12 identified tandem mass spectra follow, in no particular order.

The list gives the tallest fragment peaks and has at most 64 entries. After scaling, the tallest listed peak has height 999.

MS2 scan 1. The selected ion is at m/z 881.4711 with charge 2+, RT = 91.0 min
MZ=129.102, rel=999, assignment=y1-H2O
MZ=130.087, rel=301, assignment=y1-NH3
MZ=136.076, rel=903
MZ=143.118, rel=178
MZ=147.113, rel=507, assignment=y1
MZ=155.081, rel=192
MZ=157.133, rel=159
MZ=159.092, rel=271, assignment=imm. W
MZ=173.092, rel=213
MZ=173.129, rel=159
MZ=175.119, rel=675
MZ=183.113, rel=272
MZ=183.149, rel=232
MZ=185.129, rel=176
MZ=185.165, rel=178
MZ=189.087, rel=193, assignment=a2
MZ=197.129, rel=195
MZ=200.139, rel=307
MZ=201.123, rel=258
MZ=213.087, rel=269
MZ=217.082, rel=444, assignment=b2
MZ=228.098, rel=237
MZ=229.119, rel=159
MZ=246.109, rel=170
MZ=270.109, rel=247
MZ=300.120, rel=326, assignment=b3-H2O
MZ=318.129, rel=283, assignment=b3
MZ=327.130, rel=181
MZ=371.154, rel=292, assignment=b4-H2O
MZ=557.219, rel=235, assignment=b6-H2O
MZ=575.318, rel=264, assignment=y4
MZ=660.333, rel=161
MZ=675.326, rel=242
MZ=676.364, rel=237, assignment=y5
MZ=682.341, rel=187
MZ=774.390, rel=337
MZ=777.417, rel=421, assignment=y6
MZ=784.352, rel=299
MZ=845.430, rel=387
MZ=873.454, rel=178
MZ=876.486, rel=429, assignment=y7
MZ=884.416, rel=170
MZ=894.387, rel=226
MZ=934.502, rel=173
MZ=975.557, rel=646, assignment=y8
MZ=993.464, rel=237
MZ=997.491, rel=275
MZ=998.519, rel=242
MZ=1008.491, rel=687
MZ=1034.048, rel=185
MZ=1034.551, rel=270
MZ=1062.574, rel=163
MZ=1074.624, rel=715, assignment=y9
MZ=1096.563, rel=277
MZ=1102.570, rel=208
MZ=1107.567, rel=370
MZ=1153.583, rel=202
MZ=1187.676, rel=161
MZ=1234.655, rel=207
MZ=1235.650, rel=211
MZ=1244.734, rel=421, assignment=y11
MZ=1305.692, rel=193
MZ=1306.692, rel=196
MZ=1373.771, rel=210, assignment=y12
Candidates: {"SETAEGIVVVTTWIEK": "99%"}
Share of listed intensity explained: 38%; From protein: RNA N(6)-adenosine-methyltransferase METTL16 (METTL16, Q86W50)

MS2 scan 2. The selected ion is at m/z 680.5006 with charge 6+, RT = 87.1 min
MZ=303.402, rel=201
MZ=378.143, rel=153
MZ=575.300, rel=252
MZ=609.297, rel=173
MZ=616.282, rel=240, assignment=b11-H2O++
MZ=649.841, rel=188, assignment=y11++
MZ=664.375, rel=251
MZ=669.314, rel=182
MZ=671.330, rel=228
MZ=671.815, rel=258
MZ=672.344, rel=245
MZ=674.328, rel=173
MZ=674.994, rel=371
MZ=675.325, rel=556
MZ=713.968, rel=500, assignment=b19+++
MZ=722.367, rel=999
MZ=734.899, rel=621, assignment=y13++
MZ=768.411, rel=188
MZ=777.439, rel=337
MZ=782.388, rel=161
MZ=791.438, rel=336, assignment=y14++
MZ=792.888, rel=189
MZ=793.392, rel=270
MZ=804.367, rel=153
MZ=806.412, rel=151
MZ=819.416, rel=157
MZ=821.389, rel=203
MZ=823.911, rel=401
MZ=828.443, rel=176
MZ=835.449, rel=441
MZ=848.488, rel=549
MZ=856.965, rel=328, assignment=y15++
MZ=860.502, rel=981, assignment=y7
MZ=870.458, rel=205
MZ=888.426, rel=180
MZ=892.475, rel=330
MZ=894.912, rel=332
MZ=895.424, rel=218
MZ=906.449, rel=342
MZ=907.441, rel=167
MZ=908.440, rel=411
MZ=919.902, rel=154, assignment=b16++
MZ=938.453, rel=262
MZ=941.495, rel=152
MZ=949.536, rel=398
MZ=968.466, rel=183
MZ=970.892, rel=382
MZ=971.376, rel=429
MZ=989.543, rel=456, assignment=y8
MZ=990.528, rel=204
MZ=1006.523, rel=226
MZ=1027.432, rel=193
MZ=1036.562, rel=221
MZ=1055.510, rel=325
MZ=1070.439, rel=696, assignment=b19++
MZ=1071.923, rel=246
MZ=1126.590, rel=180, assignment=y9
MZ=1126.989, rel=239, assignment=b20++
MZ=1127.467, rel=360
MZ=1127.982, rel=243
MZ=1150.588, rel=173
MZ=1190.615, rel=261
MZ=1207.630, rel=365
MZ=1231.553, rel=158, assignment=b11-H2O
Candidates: {"AQPNHDPNTHHC(pam)LC(pam)GADADLIMLGLATHEPNFTIIR": "90%"}
Share of listed intensity explained: 26%; From protein: 5'-3' exoribonuclease 2 (XRN2, Q9H0D6)

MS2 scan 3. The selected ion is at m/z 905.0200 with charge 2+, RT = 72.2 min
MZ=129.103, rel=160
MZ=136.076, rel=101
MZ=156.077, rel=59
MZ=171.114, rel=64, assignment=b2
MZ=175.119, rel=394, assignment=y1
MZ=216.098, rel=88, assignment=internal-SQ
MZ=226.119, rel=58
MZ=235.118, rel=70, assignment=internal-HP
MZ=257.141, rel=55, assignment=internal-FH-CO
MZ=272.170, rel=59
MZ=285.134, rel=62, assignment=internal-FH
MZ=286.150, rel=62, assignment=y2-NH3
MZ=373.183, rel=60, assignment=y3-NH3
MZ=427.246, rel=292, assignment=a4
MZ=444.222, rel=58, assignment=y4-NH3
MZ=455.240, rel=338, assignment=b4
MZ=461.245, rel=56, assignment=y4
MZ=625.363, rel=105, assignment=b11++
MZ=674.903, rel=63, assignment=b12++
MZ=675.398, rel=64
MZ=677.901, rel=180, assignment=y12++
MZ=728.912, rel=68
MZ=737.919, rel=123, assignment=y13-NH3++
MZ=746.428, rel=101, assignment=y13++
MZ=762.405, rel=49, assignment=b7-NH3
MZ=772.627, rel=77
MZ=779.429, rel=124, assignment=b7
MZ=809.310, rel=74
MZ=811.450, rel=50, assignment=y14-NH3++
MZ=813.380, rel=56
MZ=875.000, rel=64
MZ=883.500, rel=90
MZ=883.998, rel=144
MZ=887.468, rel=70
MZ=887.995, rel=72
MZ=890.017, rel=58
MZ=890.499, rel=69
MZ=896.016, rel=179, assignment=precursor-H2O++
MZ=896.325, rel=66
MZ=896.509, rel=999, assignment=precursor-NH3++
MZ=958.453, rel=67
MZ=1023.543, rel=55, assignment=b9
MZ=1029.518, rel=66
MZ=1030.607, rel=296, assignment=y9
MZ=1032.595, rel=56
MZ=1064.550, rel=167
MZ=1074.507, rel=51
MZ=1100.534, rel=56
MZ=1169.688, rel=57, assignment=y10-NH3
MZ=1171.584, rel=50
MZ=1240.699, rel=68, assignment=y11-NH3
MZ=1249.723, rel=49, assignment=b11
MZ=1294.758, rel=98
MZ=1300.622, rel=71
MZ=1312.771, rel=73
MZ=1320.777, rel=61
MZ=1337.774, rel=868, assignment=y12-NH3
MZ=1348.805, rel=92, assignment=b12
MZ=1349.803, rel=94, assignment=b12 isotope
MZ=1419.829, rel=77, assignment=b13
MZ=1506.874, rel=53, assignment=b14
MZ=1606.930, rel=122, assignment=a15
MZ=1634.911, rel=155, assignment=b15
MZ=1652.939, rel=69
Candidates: {"VAFHPARPFLLVASQR": "99%"}
Share of listed intensity explained: 71%; From protein: Ribosome biogenesis protein BOP1 (BOP1, Q14137)

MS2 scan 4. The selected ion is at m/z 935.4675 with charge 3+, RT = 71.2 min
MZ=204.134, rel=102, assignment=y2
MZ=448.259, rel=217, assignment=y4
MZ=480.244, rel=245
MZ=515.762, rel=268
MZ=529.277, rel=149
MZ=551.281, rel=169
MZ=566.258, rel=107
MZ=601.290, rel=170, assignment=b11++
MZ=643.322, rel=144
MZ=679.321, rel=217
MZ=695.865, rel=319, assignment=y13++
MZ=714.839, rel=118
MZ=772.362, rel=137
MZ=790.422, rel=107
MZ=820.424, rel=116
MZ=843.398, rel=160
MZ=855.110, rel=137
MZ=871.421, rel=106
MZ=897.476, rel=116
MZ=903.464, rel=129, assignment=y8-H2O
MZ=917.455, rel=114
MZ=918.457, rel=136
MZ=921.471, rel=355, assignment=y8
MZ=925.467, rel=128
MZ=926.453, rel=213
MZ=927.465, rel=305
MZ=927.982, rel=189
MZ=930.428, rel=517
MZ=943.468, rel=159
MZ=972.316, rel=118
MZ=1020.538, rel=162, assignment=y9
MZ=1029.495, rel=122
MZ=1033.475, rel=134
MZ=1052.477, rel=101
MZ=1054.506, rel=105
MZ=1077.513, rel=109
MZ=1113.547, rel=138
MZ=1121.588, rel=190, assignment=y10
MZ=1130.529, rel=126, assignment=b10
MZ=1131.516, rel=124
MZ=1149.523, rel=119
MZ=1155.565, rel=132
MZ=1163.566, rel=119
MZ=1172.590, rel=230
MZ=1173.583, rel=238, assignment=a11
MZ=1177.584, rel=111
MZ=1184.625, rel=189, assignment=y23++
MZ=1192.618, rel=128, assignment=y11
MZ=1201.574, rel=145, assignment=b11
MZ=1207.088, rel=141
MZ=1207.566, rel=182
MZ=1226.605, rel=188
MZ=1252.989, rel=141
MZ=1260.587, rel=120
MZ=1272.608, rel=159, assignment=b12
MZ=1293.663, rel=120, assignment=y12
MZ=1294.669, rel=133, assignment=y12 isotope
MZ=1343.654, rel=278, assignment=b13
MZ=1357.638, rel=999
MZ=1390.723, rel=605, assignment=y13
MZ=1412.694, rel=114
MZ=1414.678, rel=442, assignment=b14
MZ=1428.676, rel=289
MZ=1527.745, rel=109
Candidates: {"(ac)-AEPPSPVHC(pam)VAAAAPTATVSEKEPFGK": "99%"}
Share of listed intensity explained: 34%; From protein: Lysine-specific demethylase RSBN1L (RSBN1L, Q6PCB5)

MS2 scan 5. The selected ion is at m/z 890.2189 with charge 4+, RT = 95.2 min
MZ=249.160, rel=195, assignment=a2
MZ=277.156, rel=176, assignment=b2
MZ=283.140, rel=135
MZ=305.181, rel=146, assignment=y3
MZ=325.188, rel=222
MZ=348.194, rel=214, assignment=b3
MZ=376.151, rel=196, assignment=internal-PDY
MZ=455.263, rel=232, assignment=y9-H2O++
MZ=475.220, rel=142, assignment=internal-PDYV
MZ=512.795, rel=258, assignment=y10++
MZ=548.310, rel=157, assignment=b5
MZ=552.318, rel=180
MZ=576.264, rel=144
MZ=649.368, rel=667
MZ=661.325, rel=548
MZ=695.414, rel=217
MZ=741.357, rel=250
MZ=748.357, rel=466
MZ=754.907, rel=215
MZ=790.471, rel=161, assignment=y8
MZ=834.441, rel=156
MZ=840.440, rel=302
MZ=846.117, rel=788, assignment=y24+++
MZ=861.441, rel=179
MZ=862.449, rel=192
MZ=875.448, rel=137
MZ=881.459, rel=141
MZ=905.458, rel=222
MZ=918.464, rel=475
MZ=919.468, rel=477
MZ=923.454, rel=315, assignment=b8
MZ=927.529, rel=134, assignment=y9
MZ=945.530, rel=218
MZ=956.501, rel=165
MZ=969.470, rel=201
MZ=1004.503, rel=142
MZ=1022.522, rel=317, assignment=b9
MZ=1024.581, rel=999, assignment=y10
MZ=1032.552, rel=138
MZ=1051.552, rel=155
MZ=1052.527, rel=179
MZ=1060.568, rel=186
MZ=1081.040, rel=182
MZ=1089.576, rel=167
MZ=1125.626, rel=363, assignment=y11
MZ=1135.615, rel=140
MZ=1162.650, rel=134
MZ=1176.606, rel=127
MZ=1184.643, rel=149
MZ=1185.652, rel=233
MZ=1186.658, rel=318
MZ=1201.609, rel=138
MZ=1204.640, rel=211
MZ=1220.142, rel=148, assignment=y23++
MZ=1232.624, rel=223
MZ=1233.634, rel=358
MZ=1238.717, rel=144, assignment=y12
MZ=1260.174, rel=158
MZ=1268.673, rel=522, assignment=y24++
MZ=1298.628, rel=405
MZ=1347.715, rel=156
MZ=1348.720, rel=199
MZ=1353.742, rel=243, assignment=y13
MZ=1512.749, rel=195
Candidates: {"YLAVTPDYVPPLGNFDVETLDITPHTVTAISAK": "90%"}
Share of listed intensity explained: 36%; From protein: Fanconi anemia group D2 protein (FANCD2, Q9BXW9)

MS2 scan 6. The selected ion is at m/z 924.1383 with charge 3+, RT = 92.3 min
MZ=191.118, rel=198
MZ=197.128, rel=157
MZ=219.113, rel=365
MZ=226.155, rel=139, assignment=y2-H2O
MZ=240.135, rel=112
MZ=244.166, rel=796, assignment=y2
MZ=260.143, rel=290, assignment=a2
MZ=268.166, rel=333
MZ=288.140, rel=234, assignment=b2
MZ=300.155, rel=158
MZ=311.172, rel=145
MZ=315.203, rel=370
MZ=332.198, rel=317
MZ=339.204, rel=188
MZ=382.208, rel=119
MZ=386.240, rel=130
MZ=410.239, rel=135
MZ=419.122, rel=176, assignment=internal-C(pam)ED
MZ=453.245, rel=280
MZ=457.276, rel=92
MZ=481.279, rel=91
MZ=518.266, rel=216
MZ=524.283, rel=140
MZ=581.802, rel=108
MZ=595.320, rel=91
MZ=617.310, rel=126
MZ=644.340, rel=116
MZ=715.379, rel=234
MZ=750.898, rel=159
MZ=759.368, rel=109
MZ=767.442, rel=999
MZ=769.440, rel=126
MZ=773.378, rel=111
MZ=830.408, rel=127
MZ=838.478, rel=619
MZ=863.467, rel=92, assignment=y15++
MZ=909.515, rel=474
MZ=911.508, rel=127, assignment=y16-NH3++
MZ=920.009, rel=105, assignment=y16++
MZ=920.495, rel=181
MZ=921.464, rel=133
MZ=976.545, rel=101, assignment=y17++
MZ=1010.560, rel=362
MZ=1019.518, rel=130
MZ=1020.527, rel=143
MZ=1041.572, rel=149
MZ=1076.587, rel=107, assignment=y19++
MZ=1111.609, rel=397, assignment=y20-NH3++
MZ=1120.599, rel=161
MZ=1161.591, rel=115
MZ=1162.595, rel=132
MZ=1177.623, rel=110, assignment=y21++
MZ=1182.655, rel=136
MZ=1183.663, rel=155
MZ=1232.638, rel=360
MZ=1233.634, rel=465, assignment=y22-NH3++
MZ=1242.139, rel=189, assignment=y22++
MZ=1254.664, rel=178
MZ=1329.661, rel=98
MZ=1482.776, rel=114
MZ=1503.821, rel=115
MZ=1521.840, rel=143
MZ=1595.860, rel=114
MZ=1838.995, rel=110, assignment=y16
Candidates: {"IC(pam)EDSAEILDSDVLDRPLNIMIPK": "90%"}
Share of listed intensity explained: 26%; From protein: Transportin-1 (TNPO1, Q92973)

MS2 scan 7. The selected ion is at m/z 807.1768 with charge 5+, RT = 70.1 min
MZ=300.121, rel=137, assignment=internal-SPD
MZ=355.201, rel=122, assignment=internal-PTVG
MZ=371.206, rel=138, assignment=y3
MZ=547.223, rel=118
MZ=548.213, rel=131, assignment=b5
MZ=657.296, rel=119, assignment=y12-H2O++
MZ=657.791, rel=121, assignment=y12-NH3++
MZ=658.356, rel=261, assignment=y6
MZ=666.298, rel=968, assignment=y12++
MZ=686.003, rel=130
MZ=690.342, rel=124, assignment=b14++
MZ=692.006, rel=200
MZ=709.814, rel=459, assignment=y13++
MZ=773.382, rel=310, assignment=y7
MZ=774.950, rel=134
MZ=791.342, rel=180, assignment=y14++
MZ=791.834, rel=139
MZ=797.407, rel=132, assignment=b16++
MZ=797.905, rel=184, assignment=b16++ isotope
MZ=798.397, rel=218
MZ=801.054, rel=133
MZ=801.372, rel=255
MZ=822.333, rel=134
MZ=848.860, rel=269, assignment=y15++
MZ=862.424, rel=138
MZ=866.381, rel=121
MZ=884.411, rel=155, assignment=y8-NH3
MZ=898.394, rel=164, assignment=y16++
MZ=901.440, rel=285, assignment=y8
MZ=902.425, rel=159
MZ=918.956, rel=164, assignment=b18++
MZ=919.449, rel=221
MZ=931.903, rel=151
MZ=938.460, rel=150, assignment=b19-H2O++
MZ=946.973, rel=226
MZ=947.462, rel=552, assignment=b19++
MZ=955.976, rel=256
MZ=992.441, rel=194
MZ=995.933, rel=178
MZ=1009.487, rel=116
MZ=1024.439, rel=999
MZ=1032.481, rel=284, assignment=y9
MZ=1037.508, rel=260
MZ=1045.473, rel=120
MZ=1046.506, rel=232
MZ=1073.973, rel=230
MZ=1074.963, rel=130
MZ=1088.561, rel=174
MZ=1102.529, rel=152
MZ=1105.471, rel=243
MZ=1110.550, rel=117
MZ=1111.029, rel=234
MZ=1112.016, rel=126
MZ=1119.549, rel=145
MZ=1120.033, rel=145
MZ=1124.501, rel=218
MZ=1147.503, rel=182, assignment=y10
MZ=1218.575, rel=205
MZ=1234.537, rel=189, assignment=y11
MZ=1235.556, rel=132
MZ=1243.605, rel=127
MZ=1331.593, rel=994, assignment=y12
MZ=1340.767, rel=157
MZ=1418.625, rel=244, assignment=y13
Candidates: {"(pyro)-QSPDHPTVGAGVLHITENGP(ox)TEVDYSPSDMQDSSLSHK": "90%"}
Share of listed intensity explained: 49%; From protein: Microtubule-associated protein 1B (MAP1B, P46821)

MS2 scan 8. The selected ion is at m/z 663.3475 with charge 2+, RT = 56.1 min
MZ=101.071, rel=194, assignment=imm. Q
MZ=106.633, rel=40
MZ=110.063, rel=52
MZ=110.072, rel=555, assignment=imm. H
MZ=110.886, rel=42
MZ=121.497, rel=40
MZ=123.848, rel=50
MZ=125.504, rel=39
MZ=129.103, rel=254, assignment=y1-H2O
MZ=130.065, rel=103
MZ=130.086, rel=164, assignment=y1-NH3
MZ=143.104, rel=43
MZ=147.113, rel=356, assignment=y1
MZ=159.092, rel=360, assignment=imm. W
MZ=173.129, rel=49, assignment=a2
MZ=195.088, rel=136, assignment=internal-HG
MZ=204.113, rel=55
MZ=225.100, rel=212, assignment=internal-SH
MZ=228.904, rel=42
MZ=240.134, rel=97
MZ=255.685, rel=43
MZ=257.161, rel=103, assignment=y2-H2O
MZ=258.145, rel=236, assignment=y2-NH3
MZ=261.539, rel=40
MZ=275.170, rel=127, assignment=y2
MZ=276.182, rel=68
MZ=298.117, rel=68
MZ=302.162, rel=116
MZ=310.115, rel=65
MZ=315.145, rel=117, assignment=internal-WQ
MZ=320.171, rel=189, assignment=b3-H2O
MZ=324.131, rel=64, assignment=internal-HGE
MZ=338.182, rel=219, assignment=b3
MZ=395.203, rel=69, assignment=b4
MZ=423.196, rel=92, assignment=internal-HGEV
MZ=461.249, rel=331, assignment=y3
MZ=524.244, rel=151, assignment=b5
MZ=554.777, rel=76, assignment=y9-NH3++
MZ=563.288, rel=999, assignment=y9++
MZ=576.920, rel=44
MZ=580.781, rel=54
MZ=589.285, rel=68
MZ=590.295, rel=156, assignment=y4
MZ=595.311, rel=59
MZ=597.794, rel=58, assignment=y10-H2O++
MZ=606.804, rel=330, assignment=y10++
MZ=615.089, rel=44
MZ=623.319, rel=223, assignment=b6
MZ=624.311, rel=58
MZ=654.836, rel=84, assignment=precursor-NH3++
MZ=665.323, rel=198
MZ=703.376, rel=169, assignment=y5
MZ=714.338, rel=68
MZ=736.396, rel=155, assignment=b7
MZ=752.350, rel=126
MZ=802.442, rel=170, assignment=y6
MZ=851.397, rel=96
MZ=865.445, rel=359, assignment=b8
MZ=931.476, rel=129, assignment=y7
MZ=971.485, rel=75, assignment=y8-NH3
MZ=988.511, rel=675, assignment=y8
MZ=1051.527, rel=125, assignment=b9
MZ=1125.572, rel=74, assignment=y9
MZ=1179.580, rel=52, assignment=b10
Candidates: {"ISHGEVLEWQK": "99%"}
Share of listed intensity explained: 81%; From protein: Serrate RNA effector molecule homolog (SRRT, Q9BXP5)

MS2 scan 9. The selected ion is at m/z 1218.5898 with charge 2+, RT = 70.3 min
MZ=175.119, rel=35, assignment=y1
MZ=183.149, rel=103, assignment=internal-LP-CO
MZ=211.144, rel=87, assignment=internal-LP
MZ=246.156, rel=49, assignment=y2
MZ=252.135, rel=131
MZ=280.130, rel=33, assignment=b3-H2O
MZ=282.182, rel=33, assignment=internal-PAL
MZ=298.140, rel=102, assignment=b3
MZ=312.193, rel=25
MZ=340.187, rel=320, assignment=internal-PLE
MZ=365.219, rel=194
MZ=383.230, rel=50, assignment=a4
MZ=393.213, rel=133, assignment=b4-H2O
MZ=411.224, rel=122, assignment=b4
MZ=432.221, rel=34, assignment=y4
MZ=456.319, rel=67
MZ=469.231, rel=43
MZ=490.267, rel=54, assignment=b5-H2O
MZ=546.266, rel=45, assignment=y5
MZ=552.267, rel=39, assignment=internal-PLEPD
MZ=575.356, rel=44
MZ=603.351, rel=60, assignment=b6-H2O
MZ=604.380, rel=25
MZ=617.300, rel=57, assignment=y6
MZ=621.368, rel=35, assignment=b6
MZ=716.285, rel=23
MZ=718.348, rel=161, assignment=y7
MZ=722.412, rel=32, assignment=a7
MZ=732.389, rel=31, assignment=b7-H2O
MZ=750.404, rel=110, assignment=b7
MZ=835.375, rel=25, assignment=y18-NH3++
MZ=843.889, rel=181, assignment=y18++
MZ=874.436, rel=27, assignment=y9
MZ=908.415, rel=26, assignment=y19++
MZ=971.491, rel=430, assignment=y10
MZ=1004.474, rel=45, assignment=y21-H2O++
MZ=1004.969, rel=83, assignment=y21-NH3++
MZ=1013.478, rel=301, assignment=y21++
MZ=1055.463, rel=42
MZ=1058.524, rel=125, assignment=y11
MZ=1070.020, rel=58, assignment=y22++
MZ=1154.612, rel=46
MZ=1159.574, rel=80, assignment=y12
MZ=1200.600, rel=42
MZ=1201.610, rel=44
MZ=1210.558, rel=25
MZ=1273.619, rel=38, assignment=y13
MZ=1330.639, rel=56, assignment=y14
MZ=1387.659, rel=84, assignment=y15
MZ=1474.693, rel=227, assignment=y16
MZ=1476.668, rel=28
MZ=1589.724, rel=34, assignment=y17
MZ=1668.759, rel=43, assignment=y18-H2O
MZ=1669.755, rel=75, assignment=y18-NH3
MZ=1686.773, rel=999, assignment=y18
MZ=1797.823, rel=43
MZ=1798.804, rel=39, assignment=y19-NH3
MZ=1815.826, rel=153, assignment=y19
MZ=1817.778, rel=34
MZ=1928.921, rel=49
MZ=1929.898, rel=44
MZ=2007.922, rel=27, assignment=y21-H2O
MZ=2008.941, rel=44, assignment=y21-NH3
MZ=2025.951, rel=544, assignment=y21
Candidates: {"EPALPLEPDSGGNTSPGVTANGEAR": "99%"}
Share of listed intensity explained: 85%; From protein: Rho guanine nucleotide exchange factor 2 (ARHGEF2, Q92974)

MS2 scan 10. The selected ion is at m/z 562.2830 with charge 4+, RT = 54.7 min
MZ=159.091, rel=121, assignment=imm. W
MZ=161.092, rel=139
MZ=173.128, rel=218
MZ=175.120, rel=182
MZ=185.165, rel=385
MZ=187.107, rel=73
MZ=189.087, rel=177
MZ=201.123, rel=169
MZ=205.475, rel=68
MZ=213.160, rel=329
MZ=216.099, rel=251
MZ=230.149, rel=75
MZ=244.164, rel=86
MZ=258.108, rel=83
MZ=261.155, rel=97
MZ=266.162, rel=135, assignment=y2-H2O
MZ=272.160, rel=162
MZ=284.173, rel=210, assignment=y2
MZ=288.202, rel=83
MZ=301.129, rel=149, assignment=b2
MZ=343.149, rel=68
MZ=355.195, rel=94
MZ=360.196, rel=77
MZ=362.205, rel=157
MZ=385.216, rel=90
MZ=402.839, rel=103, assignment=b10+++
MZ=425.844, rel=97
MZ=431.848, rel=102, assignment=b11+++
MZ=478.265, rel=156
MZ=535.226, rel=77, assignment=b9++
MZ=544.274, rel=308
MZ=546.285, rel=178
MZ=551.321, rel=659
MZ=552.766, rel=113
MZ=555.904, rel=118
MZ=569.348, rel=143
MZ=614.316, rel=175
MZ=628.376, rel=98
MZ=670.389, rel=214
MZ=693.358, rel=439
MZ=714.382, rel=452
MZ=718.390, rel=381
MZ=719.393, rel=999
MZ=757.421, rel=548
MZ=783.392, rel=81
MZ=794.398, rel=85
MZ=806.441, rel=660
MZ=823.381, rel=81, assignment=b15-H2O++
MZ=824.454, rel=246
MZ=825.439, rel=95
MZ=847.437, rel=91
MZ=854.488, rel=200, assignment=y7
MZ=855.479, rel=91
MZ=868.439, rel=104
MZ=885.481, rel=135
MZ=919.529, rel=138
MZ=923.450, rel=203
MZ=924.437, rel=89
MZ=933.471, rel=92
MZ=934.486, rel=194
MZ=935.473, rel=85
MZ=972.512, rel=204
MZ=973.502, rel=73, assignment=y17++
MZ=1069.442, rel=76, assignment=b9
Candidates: {"YHC(pam)THEAGVHSVGLTWIHK": "90%"}
Share of listed intensity explained: 11%; From protein: Nuclear pore complex protein Nup88 (NUP88, Q99567)

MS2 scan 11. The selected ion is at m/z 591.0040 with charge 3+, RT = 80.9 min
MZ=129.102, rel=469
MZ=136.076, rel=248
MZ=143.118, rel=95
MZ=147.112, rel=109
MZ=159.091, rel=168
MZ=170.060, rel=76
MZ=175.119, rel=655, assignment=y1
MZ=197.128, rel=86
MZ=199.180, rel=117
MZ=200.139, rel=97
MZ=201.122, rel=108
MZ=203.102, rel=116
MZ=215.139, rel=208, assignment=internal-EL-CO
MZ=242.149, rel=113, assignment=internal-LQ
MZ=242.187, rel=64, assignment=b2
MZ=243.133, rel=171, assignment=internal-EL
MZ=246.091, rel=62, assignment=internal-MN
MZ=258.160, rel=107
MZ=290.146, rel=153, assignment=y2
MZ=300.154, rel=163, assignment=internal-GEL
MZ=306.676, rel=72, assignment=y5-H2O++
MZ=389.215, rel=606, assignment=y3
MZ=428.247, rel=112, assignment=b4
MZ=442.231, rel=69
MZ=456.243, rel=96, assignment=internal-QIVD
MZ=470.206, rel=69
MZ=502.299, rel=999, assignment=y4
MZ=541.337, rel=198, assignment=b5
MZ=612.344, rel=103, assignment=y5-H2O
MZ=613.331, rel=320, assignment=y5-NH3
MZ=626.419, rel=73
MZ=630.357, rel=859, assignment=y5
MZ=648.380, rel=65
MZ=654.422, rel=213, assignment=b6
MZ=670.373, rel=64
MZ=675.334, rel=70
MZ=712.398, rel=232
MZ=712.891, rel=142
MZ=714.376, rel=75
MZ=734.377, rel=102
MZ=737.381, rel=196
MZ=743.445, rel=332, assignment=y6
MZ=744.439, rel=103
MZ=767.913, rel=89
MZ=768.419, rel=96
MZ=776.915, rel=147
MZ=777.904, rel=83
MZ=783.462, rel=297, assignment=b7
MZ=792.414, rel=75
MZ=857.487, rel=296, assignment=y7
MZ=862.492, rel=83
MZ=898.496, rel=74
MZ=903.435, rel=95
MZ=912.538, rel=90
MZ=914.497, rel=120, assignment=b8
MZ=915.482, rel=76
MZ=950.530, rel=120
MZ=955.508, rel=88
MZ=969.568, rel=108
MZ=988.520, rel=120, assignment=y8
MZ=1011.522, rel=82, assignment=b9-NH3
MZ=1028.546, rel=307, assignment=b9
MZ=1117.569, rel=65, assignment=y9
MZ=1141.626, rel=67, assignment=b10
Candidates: {"LKGELIEMNLQIVDR": "90%"}
Share of listed intensity explained: 62%; From protein: Ribosome quality control complex subunit NEMF (NEMF, O60524)

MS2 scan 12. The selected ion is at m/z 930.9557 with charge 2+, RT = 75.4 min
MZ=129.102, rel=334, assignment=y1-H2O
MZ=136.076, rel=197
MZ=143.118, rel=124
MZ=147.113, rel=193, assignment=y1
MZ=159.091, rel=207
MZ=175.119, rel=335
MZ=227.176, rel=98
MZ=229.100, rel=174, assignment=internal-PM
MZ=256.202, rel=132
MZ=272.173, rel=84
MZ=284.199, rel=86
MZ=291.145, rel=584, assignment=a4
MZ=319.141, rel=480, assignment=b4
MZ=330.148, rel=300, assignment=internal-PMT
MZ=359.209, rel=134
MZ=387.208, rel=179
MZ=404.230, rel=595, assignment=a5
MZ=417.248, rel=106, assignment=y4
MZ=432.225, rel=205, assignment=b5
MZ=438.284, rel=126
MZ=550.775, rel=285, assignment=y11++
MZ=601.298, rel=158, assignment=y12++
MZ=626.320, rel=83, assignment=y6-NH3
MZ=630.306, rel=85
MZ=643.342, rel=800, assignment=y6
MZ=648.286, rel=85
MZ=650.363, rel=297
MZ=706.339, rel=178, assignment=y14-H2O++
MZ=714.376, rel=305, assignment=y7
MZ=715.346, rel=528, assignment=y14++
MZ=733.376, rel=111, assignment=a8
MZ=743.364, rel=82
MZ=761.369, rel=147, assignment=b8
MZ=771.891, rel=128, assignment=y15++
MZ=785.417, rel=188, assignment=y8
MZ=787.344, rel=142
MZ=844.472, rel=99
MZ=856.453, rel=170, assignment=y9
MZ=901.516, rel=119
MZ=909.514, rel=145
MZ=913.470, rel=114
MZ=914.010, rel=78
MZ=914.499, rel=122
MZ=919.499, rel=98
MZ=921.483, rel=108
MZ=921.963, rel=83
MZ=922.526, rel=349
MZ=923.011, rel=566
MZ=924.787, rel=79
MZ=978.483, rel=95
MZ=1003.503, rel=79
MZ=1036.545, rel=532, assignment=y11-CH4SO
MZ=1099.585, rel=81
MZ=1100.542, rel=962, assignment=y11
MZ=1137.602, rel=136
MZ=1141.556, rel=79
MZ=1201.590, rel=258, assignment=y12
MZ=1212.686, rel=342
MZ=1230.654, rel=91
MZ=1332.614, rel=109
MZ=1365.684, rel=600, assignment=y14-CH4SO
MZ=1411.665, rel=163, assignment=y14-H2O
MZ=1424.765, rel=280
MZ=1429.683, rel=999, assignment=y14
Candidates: {"GGGFLPMTPM(ox)AAAPEGNVK": "99%"}
Share of listed intensity explained: 63%; From protein: Inositol 1,4,5-trisphosphate-gated calcium channel ITPR1 (ITPR1, Q14643)

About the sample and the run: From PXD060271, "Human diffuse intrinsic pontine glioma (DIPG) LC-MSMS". In terms of species, the sample is from Homo sapiens. The study examines how H3.3K27M oncohistones drive CREB5/ID1 expression to sustain stem-like states in diffuse intrinsic pontine glioma (DIPG) cells, and how CREB5 works with the chromatin remodeler BRG1. This dataset is an anti-Flag immunoprecipitation mass spectrometry experiment in DIPG cells, comparing a Flag-tagged bait with an empty vector control. The proteins underwent trypsin digestion. Tandem mass spectra were obtained on Q Exactive HF by means of HCD fragmentation.